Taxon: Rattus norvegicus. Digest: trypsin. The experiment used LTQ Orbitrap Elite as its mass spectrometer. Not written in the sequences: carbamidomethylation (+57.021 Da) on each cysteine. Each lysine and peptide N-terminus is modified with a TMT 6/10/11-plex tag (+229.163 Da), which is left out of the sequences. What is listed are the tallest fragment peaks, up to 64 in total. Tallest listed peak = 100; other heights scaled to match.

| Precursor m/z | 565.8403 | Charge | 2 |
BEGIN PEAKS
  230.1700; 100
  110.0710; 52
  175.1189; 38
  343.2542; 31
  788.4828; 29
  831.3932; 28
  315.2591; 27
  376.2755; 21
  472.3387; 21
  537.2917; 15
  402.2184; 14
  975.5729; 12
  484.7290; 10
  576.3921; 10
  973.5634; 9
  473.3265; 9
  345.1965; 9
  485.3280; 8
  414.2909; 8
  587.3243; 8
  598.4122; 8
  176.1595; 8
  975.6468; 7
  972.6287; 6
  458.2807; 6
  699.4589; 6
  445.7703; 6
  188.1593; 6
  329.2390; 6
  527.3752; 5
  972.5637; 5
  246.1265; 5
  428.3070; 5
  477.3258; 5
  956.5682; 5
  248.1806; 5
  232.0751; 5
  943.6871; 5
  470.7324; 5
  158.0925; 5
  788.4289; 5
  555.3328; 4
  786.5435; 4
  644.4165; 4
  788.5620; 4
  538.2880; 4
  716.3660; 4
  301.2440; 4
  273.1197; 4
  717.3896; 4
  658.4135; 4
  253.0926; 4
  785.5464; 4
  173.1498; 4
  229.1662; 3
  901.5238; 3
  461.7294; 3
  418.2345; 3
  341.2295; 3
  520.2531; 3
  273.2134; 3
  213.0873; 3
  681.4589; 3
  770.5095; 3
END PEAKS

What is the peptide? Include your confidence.
1. LAALTAADR (99%)

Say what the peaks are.
y1 (175.1189) | y7 (717.3896) | y8 (788.4289) | b1 (343.2542) | b2 (414.2909) | b3 (485.3280) | b4 (598.4122) | b5 (699.4589) | b8 (956.5682) | y1-NH3 (158.0925) | y2-NH3 (273.1197) | a1 (315.2591) | whole tag (230.1700)

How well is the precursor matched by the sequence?
Theoretical m/z = 565.8402, thus error = +0.2 ppm.

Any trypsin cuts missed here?
No missed cleavages.

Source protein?
Carnitine O-palmitoyltransferase 1, liver isoform (Cpt1a, P32198), residues 380 to 388.

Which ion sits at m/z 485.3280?
m/z: 485.3280 | Ion: b3 | Description: the first 3 residues (LAA), charge 1+